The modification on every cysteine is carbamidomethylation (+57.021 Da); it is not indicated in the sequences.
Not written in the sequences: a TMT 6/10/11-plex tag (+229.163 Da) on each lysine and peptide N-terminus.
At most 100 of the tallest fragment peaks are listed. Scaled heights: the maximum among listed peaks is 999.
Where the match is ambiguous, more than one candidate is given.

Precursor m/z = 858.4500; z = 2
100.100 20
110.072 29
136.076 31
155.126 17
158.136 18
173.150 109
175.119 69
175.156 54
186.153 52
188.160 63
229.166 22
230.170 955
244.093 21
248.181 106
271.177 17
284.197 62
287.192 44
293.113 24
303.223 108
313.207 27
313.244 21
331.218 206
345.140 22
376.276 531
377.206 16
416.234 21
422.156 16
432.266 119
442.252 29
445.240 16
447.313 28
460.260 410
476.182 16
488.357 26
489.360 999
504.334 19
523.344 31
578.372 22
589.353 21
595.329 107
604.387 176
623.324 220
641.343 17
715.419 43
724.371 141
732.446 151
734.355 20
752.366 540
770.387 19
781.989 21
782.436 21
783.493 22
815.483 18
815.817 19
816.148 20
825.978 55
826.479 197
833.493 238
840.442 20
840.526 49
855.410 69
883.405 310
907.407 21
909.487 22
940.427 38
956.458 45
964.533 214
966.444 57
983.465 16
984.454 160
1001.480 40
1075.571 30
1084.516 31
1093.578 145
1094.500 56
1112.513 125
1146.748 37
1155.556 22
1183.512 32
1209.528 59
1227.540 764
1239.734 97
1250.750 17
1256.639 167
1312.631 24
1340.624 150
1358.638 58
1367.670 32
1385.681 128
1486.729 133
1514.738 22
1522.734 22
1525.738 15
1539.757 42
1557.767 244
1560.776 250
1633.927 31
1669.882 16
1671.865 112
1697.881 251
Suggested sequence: TEYEMTQDLK
Est. probability: 99%
PTMs: only the fixed ones | Monoisotopic mass: 1714.8853 Da | Backbone bonds with an ion: 9 of 9 | From protein: CTP synthase (pyrG, P65923) | Protein positions: 213-222 | Species: Staphylococcus aureus | Stretches of unproven order: none
Fragment matches: Y immonium (136.08); intact tag (230.17); internal-QD (244.09); internal-EY (293.11); a1 (303.22); b1 (331.22); internal-TQD (345.14); y1 (376.28); internal-EYE (422.16); a2 (432.27); b2-H2O (442.25); b2 (460.26); internal-MTQD (476.18); y2 (489.36); a3 (595.33); y3 (604.39); b3 (623.32); y4-NH3 (715.42); a4 (724.37); y4 (732.45); b4-H2O (734.36); b4 (752.37); y5-H2O (815.48); y5 (833.49); a5 (855.41); b5 (883.41); a6 (956.46); y6 (964.53); b6-H2O (966.44); b6 (984.45); y7-H2O (1075.57); a7 (1084.52); y7 (1093.58); b7-H2O (1094.50); b7 (1112.51); b8-H2O (1209.53); b8 (1227.54); y8 (1256.64); a9 (1312.63); b9 (1340.62); y9-H2O (1367.67); y9 (1385.68)

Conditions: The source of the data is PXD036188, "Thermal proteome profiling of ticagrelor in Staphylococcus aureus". Sample species: Staphylococcus aureus. Proteolysis: trypsin. MS/MS acquired on Q Exactive.